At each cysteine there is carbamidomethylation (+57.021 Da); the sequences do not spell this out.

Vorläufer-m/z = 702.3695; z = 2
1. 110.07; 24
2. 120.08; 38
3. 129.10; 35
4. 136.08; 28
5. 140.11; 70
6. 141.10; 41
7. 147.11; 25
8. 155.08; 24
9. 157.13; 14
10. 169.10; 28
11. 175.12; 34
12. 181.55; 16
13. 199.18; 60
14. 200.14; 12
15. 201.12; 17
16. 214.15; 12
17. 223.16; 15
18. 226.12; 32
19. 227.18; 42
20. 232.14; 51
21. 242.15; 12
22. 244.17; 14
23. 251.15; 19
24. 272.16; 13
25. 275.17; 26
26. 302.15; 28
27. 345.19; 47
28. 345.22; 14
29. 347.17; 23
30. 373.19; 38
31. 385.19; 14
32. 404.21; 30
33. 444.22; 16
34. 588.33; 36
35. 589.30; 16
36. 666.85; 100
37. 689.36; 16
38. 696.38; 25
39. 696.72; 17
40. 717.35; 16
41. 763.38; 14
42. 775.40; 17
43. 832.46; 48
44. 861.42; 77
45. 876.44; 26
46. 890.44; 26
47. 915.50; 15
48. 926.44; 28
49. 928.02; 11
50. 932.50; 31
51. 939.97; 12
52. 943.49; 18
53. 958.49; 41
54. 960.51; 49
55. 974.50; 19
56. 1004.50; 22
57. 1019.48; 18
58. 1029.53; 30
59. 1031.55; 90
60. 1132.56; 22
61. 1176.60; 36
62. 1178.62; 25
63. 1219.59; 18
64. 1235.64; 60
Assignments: y1 +K at 147.11, y3 +GA at 275.17, y4 +E at 404.21, y5 +K[+56.0262] at 588.33, y7 +ML at 832.46, y8 +Q at 960.51, y9 +A at 1031.55, y10 +F at 1178.62, y11 +G at 1235.64, y12^2 +P at 666.85, b2 +AP at 169.10, b3 +G at 226.12, b4 +F at 373.19, b5 +A at 444.22, y1-H2O at 129.10, y2-H2O at 200.14, y2-NH3 at 201.12, y8-NH3 at 943.49, a2 at 141.10, a4 at 345.19, PGF internal at 302.15, immonium F at 120.08
Ranking:
1) APGFAQMLK[+56.0262]EGAK | 0.90
PTMs: propionylation on K9
Elemental formula: C63H102N16O18S
Calculated monoisotopic mass: 1402.7279 Da
Precursor error: -2.4 ppm
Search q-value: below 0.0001
Protein match: T-complex protein 1 subunit theta (CCT8, P50990)
Location: 8-20
Precursor neutral mass: 1402.724 Da

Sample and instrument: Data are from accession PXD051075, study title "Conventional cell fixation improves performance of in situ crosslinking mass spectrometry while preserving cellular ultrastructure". The study's record names Escherichia coli and Homo sapiens. Experimental condition: strain: A549; material: cells; treatment: 4% formaldehyde fixation; dose: 1 mM labeling reagent; time: 30 min labeling; medium: Ham's F-12K with 10% FBS. Proteins were cut into peptides with trypsin. Which instrument and fragmentation? Orbitrap Eclipse and HCD.